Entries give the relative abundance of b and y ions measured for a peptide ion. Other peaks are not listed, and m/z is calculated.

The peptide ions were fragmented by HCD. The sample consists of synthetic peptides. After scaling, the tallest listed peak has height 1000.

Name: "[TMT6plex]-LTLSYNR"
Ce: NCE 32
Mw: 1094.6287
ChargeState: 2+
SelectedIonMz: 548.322
mz: [175.119, 343.254, 444.302, 452.225, 557.386, 644.418, 652.341, 753.389, 807.481, 921.524]
relInt: [1000, 520, 280, 60, 450, 980, 190, 850, 460, 590]
assignment: ["y1", "b1", "b2", "y3", "b3", "b4", "y5", "y6", "b5", "b6"]

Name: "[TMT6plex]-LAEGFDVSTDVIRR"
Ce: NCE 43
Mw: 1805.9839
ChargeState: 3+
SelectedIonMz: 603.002
mz: [166.114, 175.119, 222.656, 272.190, 329.703, 331.220, 343.254, 380.227, 414.291, 423.743, 444.304, 473.277, 530.791, 543.334, 600.355, 632.836, 658.399, 697.357, 732.876, 747.424, 759.447, 816.943, 846.479, 862.451, 945.548, 961.519, 1264.664]
relInt: [20, 1000, 40, 710, 60, 40, 420, 80, 360, 130, 50, 330, 10, 310, 560, 40, 30, 10, 30, 110, 30, 10, 50, 490, 10, 20, 20]
assignment: ["y2²⁺", "y1", "y3²⁺", "y4²⁺", "y5²⁺", "y2", "b1", "y6²⁺", "b2", "y7²⁺", "y3", "y8²⁺", "y9²⁺", "b3", "b4", "y11²⁺", "y5", "y12²⁺", "y13²⁺", "b5", "y6", "b13²⁺", "y7", "b6", "y8", "b7", "y11"]

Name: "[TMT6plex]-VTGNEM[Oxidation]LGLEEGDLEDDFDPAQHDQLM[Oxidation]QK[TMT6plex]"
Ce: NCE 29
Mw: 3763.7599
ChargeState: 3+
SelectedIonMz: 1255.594
mz: [329.239, 376.276, 430.286, 504.334, 572.803, 601.351, 636.832, 651.370, 672.351, 720.877, 730.393, 764.454, 778.390, 851.925, 877.429, 892.512, 909.438, 966.952, 990.513, 1007.539, 1031.473, 1047.534, 1088.015, 1144.598, 1160.618, 1174.039, 1238.560, 1272.657, 1289.661, 1379.621, 1418.703, 1437.135, 1440.747, 1557.706, 1590.752, 1703.836, 1947.906]
relInt: [83, 100, 33, 67, 117, 33, 50, 67, 17, 1000, 67, 50, 67, 117, 100, 83, 117, 50, 83, 100, 17, 50, 100, 100, 83, 33, 33, 17, 67, 17, 50, 50, 83, 17, 67, 17, 33]
assignment: ["b1", "y1", "b2", "y2", "y7²⁺", "b4", "y8²⁺", "y3", "y9²⁺", "y10²⁺", "b5", "y4", "y11²⁺", "y12²⁺", "b6", "y5", "y13²⁺", "y14²⁺", "b7", "y6", "y15²⁺", "b8", "y16²⁺", "y7", "b9", "y18²⁺", "y19²⁺", "y8", "b10", "b23²⁺", "b11", "b24²⁺", "y10", "b26²⁺", "b13", "b14", "b16"]

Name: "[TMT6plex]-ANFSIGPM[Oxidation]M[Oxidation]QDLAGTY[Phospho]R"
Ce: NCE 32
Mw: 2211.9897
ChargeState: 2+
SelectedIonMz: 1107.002
mz: [175.119, 301.207, 415.250, 418.149, 519.196, 562.319, 576.218, 647.255, 649.351, 726.288, 760.339, 762.435, 819.456, 875.366, 916.509, 1063.544, 1150.460, 1210.580, 1394.548, 1451.569, 1453.665, 1637.786, 1651.686]
relInt: [270, 410, 470, 170, 50, 480, 410, 270, 840, 30, 970, 1000, 480, 120, 20, 60, 30, 20, 40, 60, 80, 40, 30]
assignment: ["y1", "b1", "b2", "y2", "y3", "b3", "y4", "y5", "b4", "y12²⁺", "y6", "b5", "b6", "y7", "b7", "b8", "y9", "b9", "y11", "y12", "b11", "b13", "y14"]

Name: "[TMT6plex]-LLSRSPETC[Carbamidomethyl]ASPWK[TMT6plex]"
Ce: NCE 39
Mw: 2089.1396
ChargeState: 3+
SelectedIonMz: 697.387
mz: [330.208, 343.254, 350.239, 373.724, 376.276, 393.755, 442.282, 456.338, 506.803, 543.370, 557.327, 562.355, 637.342, 659.408, 672.861, 699.471, 716.377, 746.440, 764.903, 774.396, 786.503, 817.477, 817.912, 857.943, 874.454, 977.508, 1012.599, 1078.555, 1304.651, 1344.714, 1431.746]
relInt: [300, 390, 310, 40, 970, 110, 10, 210, 230, 90, 50, 490, 270, 1000, 200, 60, 270, 360, 30, 20, 20, 130, 40, 30, 90, 60, 30, 70, 30, 30, 40]
assignment: ["y3²⁺", "b1", "b4²⁺", "y4²⁺", "y1", "b5²⁺", "b6²⁺", "b2", "b7²⁺", "b3", "b8²⁺", "y2", "b9²⁺", "y3", "b10²⁺", "b4", "b11²⁺", "y4", "b12²⁺", "y11²⁺", "b5", "y5", "y12²⁺", "b13²⁺", "y13²⁺", "y6", "b7", "y7", "y9", "b10", "b11"]

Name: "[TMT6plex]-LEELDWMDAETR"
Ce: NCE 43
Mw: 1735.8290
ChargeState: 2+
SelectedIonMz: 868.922
mz: [175.119, 276.167, 343.254, 405.209, 472.297, 476.246, 591.273, 601.339, 714.424, 722.314, 829.450, 908.393, 1015.530, 1023.420, 1136.504, 1261.597, 1265.547]
relInt: [700, 1000, 450, 60, 510, 840, 80, 470, 160, 40, 840, 390, 90, 40, 40, 70, 30]
assignment: ["y1", "y2", "b1", "y3", "b2", "y4", "y5", "b3", "b4", "y6", "b5", "y7", "b6", "y8", "y9", "b8", "y10"]

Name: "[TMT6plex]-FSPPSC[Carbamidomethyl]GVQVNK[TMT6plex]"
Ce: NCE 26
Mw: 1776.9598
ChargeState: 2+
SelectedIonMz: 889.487
mz: [376.276, 377.239, 437.271, 464.271, 490.319, 561.323, 589.387, 609.329, 657.856, 701.372, 717.446, 745.408, 816.514, 873.536, 905.439, 962.460, 1033.566, 1061.529, 1120.598, 1189.587, 1217.651, 1288.656, 1314.704, 1401.736]
relInt: [190, 530, 10, 1000, 280, 30, 130, 50, 970, 190, 170, 50, 20, 110, 60, 40, 90, 100, 50, 90, 160, 100, 620, 250]
assignment: ["y1", "b1", "y6²⁺", "b2", "y2", "b3", "y3", "y9²⁺", "y10²⁺", "y11²⁺", "y4", "b5", "y5", "y6", "b6", "b7", "y7", "b8", "y8", "b9", "y9", "b10", "y10", "y11"]

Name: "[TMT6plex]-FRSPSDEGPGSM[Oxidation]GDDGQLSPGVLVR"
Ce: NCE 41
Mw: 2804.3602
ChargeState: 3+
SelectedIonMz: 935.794
mz: [175.119, 267.173, 274.187, 310.690, 320.711, 377.239, 387.271, 402.732, 460.245, 486.340, 524.767, 533.340, 543.361, 553.277, 601.804, 620.372, 630.315, 640.414, 673.831, 727.446, 747.348, 804.457, 833.372, 840.530, 890.886, 919.484, 968.589, 983.426, 1025.610, 1048.526, 1105.548, 1140.637, 1202.600, 1255.664, 1259.622, 1312.686, 1346.654]
relInt: [470, 90, 80, 40, 40, 100, 120, 40, 1000, 40, 180, 100, 120, 150, 100, 40, 210, 600, 130, 400, 20, 40, 20, 260, 20, 460, 50, 20, 500, 110, 150, 190, 10, 40, 40, 120, 20]
assignment: ["y1", "b2²⁺", "y2", "b3²⁺", "y6²⁺", "b1", "y3", "b5²⁺", "b6²⁺", "y4", "b7²⁺", "b2", "y5", "b8²⁺", "b9²⁺", "b3", "b10²⁺", "y6", "b11²⁺", "y7", "b12²⁺", "b5", "b14²⁺", "y8", "b15²⁺", "b6", "y9", "b17²⁺", "y10", "b7", "b8", "y11", "b9", "y12", "b10", "y13", "b11"]

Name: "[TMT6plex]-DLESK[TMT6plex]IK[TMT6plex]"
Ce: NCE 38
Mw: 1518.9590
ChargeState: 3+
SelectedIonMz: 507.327
mz: [345.197, 376.276, 423.812, 458.281, 467.328, 489.360, 516.310, 531.850, 572.853, 587.324, 588.392]
relInt: [710, 130, 20, 20, 160, 40, 40, 60, 30, 40, 1000]
assignment: ["b1", "y1", "y3²⁺", "b2", "y4²⁺", "y2", "b5²⁺", "y5²⁺", "b6²⁺", "b3", "y6²⁺"]